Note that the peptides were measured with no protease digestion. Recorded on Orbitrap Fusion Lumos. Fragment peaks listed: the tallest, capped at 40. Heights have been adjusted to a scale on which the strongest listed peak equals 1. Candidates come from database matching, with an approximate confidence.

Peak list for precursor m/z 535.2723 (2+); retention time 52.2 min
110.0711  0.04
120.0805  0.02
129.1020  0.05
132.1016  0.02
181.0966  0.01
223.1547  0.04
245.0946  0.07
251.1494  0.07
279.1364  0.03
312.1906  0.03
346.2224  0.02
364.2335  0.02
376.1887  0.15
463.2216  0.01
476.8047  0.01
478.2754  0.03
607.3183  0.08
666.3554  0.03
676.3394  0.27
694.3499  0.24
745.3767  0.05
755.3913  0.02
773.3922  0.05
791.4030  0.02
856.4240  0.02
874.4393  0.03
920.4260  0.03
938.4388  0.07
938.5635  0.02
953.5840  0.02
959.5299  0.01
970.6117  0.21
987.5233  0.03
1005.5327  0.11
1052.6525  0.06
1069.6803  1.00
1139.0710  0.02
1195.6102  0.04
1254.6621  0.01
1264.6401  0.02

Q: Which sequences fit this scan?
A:
1) HLLNESPM[Oxidation]L - confident

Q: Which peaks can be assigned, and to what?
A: b6-H2O (676.3394), b6 (694.3499), y3 (376.1887), b5 (607.3183), b2 (251.1494), b8 (938.4388), b7-H2O (773.3922), immonium H (110.0711), a2 (223.1547), y3-CH4SO (312.1906), a6 (666.3554), y2 (279.1364), b4 (478.2754), b8-H2O (920.4260), b8-CH4SO (874.4393), b3-H2O (346.2224), y7-CH4SO (755.3913), b7 (791.4030), b3 (364.2335), y1 (132.1016), y4 (463.2216)

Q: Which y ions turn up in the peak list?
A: y1, y2, y3 and y4.

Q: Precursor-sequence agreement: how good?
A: Referenced to the computed m/z of 535.2710, the error is +2.5 ppm.